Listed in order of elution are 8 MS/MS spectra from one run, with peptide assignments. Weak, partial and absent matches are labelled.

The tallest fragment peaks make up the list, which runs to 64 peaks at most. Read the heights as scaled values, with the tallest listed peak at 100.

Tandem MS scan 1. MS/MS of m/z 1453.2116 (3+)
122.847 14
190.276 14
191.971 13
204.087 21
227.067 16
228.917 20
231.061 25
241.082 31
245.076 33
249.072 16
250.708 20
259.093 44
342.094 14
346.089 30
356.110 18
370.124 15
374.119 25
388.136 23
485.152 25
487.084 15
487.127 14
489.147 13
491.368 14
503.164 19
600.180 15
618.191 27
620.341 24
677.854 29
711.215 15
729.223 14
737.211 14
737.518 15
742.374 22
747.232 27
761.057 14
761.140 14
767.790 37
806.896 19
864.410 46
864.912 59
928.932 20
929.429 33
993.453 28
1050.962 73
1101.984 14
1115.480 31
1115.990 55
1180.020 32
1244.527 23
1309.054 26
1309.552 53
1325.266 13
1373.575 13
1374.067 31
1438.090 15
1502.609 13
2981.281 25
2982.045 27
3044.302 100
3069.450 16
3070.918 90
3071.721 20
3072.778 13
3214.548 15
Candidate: [TMTpro]-K[TMTpro]EEEDDEEDEEDEEEEEEEEDEDEEEDDDD - very strong, 99%
Labelled peaks: 231.061 y2-H2O, 249.072 y2, 346.089 y3-H2O, 356.110 internal EED-H2O, 370.124 internal EEE-H2O, 374.119 internal EED, 388.136 internal EEE, 489.147 internal EEDD, 503.164 internal EEED, 620.341 b5++, 677.854 b6++, 737.211 y6, 737.518 b1, 742.374 b7++, 806.896 b8++, 864.410 b9++, 864.912 b9++ iso1, 928.932 b10++, 929.429 b10++ iso1, 993.453 b11++, 1050.962 b12++, 1115.480 b13++, 1115.990 b13++ iso1, 1180.020 b14++, 1244.527 b15++, 1309.054 b16++, 1309.552 b16++ iso1, 1373.575 b17++, 1374.067 b17++ iso1, 1438.090 b18++, 1502.609 b19++

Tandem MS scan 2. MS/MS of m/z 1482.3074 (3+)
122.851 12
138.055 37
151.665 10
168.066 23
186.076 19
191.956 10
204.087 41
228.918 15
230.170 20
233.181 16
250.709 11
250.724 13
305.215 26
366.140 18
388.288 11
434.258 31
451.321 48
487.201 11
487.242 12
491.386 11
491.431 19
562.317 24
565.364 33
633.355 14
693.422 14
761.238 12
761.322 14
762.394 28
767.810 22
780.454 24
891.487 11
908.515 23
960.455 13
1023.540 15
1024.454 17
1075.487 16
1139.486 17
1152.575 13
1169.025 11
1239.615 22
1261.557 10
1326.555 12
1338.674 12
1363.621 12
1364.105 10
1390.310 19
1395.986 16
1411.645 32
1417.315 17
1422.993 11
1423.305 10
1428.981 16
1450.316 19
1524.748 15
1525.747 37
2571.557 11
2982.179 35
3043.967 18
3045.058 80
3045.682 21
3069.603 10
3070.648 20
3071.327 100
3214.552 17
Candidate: [TMTpro]-EQAEM[Oxidation]DDADNS[Phospho]EK[TMTpro]S[Phospho]VNEEN[Deamidated]GEVSEDQSQNK[TMTpro] - weak, 50%; [TMTpro]-EQAEM[Oxidation]DDADNS[Phospho]EK[TMTpro]S[Phospho]VNEENGEVSEDQSQNK[TMTpro] at M+1 - very weak, 20%; [TMTpro]-EQAEM[Oxidation]DDADN[Deamidated]S[Phospho]EK[TMTpro]S[Phospho]VNEENGEVSEDQSQNK[TMTpro] - very weak, 15%; [TMTpro]-EQAEM[Oxidation]DDADNS[Phospho]EK[TMTpro]S[Phospho]VN[Deamidated]EENGEVSEDQSQNK[TMTpro] - very weak, 5%
The extra dalton could be deamidation or an isotope peak.
Labelled peaks, assuming the first: 305.215 tag ion, 434.258 b1, 451.321 y1, 562.317 b2, 565.364 y2, 633.355 b3, 693.422 y3, 762.394 b4, 780.454 y4, 891.487 y5-NH3, 908.515 y5, 960.455 b6-CH4SO, 1023.540 y6, 1024.454 b6, 1075.487 b7-CH4SO, 1139.486 b7, 1152.575 y7, 1239.615 y8, 1261.557 b9-CH4SO, 1338.674 y9, 1411.645 y19-NH3++, 1524.748 y11

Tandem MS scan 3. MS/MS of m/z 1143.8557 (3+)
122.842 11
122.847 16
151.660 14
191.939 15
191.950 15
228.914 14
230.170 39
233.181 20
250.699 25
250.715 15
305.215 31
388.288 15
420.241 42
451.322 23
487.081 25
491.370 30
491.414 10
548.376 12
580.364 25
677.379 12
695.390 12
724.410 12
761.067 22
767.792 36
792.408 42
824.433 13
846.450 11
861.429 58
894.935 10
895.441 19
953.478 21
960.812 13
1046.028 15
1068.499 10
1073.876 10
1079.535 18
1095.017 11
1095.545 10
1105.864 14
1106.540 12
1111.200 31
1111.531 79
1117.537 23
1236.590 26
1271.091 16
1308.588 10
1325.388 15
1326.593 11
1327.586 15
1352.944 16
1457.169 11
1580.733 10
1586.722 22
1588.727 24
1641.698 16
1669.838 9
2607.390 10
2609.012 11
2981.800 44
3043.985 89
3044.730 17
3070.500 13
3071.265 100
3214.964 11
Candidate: [TMTpro]-N[Deamidated]GS[Phospho]LDSPGK[TMTpro]QDAEDEEDEEDEK[TMTpro] - strong, 90%
Labelled peaks: 305.215 tag ion, 420.241 b1, 451.322 y1, 580.364 y2, 677.379 y3-H2O, 695.390 y3, 724.410 b9-H3PO4++, 824.433 y4, 861.429 b6-H3PO4, 894.935 b11++, 895.441 b11++ iso1, 953.478 y5, 1068.499 y6, 1111.200 precursor-H3PO4+++, 1111.531 precursor-H3PO4+++ iso1, 1271.091 y17-NH3++, 1308.588 y8-H2O, 1326.593 y8, 1327.586 y8 iso1, 1641.698 y11

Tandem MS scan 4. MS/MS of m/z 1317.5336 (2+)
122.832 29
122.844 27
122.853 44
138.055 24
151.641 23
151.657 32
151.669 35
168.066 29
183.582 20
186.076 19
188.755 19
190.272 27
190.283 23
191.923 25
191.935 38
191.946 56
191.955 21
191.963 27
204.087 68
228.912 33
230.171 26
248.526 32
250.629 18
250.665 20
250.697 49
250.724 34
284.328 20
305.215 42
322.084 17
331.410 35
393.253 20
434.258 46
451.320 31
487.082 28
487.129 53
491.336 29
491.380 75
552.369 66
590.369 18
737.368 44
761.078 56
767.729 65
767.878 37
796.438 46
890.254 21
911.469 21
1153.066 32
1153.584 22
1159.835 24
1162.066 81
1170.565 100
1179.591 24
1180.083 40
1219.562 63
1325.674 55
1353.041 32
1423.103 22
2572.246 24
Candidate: [TMTpro]-ESSES[Phospho]TNT[Phospho]T[Phospho]IEDEDTK[TMTpro] - very weak, 20%; [TMTpro]-ESSES[Phospho]T[Phospho]NTT[Phospho]IEDEDTK[TMTpro] - very weak, 20%; [TMTpro]-ESSES[Phospho]T[Phospho]NT[Phospho]TIEDEDTK[TMTpro] - very weak, 15%; another sequence or form - weak, 45%
Same sequence; the site is what is uncertain.
Labelled peaks, assuming the first: 305.215 tag ion, 434.258 b1, 451.320 y1, 552.369 y2, 737.368 b4, 796.438 y4, 911.469 y5, 1153.584 y7

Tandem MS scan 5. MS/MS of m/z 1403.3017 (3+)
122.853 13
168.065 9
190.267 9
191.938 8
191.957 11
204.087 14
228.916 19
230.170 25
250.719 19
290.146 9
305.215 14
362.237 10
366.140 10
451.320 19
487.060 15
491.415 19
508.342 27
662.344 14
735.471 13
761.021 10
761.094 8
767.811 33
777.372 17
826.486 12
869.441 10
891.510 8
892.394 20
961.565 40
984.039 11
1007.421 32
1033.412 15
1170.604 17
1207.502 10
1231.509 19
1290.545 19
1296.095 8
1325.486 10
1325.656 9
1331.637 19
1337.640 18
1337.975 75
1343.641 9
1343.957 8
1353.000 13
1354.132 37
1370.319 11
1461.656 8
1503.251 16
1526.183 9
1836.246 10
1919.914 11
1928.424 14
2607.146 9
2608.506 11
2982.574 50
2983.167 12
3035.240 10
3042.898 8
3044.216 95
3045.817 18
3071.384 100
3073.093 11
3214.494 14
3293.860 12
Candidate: [TMTpro]-GGQDDDDAET[Phospho]GLT[Phospho]EGEGEGEEEK[TMTpro]EPENLGK[TMTpro] at M+1 - strong, 90%
Labelled peaks: 305.215 tag ion, 362.237 b1, 451.320 y1, 508.342 y2, 662.344 b4, 735.471 y4, 777.372 b5, 826.486 y9++, 892.394 b6, 961.565 y6, 984.039 y12++, 1007.421 b7, 1207.502 b9, 1290.545 b10-H3PO4

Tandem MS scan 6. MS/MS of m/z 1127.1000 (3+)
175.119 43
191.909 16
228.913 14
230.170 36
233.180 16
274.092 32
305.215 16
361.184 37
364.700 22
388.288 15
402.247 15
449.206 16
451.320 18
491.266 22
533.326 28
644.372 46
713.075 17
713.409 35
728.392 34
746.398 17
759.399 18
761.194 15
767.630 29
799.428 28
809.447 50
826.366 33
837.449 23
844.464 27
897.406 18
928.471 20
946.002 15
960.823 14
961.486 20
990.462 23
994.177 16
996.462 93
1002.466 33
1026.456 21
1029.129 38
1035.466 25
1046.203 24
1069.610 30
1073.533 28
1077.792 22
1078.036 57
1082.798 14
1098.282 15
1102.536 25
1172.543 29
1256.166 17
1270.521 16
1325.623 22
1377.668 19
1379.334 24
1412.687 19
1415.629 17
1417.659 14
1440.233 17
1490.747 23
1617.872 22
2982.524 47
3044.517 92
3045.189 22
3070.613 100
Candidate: [TMTpro]-LDHELS[Phospho]LDRES[Phospho]EAGTGS[Phospho]S[Phospho]EHEDGER - very weak, 30%; [TMTpro]-LDHELS[Phospho]LDRESEAGT[Phospho]GS[Phospho]S[Phospho]EHEDGER - very weak, 20%; [TMTpro]-LDHELS[Phospho]LDRES[Phospho]EAGT[Phospho]GSS[Phospho]EHEDGER - very weak, 15%; [TMTpro]-LDHELS[Phospho]LDRES[Phospho]EAGT[Phospho]GS[Phospho]SEHEDGER - very weak, 15%; another sequence or form - very weak, 20%
Same sequence; the site is what is uncertain.
Labelled peaks, assuming the first: 175.119 y1, 305.215 tag ion, 361.184 y3, 491.266 b6-H3PO4++, 533.326 b2, 799.428 b4, 1270.521 b19-H3PO4++

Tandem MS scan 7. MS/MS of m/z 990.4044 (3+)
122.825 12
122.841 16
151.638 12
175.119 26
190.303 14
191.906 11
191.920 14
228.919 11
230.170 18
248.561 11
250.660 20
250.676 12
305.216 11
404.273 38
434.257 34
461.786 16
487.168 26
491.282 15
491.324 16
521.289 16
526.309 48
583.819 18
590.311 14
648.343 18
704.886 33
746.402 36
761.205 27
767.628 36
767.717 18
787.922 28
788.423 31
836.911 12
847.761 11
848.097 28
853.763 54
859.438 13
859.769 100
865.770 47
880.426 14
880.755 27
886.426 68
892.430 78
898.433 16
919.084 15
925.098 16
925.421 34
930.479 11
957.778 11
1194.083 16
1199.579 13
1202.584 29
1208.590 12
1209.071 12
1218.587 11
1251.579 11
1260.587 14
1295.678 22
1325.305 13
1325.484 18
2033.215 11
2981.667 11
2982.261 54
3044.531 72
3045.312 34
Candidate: [TMTpro]-ESS[Phospho]ES[Phospho]TNT[Phospho]T[Phospho]IEDEDTK[TMTpro]VR - weak, 55%; [TMTpro]-ESS[Phospho]EST[Phospho]NT[Phospho]T[Phospho]IEDEDTK[TMTpro]VR - very weak, 25%; [TMTpro]-ESSES[Phospho]T[Phospho]NT[Phospho]T[Phospho]IEDEDTK[TMTpro]VR - very weak, 10%; [TMTpro]-ESS[Phospho]ES[Phospho]T[Phospho]NTT[Phospho]IEDEDTK[TMTpro]VR - very weak, 5%
Same sequence; the site is what is uncertain.
Labelled peaks, assuming the first: 175.119 y1, 305.216 tag ion, 404.273 y4++, 434.257 b1, 461.786 y5++, 521.289 b2, 526.309 y6++, 583.819 y7++, 590.311 b3-H3PO4, 648.343 y8++, 704.886 y9++, 746.402 y10-H3PO4++, 836.911 y11-H3PO4++, 1295.678 y8

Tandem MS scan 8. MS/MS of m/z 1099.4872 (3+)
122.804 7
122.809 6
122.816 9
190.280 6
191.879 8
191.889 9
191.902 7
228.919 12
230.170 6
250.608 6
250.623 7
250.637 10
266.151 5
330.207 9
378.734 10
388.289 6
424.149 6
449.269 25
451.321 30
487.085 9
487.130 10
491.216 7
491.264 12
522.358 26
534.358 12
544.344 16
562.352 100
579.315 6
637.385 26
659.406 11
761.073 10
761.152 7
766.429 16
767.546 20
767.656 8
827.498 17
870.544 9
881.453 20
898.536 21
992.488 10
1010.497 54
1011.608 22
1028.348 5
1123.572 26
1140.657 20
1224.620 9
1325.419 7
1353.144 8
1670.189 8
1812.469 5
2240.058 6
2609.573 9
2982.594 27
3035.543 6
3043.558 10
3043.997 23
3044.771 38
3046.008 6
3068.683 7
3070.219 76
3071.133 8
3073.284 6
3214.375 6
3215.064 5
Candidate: [TMTpro]-GSLPPAALES[Phospho]S[Phospho]DS[Phospho]TNTTIEDEDAK[TMTpro] - very weak, 20%; [TMTpro]-GSLPPAALESS[Phospho]DS[Phospho]T[Phospho]NTTIEDEDAK[TMTpro] - very weak, 15%; [TMTpro]-GSLPPAALES[Phospho]SDS[Phospho]T[Phospho]NTTIEDEDAK[TMTpro] - very weak, 15%; [TMTpro]-GSLPPAALES[Phospho]S[Phospho]DST[Phospho]NTTIEDEDAK[TMTpro] - very weak, 10%; another sequence or form - weak, 40%
Same sequence; the site is what is uncertain.
Labelled peaks, assuming the first: 266.151 internal PPA, 449.269 b2, 451.321 y1, 522.358 y2, 534.358 a3, 544.344 b3-H2O, 562.352 b3, 579.315 internal PPAALE, 637.385 y3, 659.406 b4, 766.429 y4, 827.498 b6, 870.544 a7, 881.453 y5, 898.536 b7, 992.488 y6-H2O, 1010.497 y6, 1011.608 b8, 1123.572 y7, 1140.657 b9, 1224.620 y8

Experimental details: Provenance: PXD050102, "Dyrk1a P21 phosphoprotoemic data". The sample analysed here came from Mus musculus. Conditions of this sample: material: whole brain; time: postnatal day 21; extract: phosphopeptide immunoaffinity enrichment. The protein sample was treated with trypsin for digestion. Which instrument and fragmentation? Orbitrap Fusion and HCD.